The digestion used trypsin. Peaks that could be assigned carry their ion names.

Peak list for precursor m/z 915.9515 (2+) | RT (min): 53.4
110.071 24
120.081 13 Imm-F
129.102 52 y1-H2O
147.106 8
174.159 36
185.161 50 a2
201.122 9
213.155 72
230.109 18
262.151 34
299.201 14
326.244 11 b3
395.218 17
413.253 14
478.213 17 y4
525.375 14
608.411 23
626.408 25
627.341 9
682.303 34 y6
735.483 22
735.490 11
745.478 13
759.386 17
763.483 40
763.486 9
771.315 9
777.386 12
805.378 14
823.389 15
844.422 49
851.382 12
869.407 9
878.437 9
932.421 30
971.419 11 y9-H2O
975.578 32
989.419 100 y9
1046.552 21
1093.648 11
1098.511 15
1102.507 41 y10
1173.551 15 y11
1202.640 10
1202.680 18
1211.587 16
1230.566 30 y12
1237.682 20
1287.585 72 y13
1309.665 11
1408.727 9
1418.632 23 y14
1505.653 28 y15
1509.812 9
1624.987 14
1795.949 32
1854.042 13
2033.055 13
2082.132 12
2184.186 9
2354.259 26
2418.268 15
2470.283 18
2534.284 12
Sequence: VLLSMGGAIGSYGFTDDK
ID confidence: 0.99
Molecular formula: C81H127N19O27S | Precursor mass error: +0.8 ppm | Explained intensity: 35% | Bond coverage: 9 of 17 | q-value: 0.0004 | Order not shown by the fragments: V1-L3, G10-Y12, G13-F14, T15-K18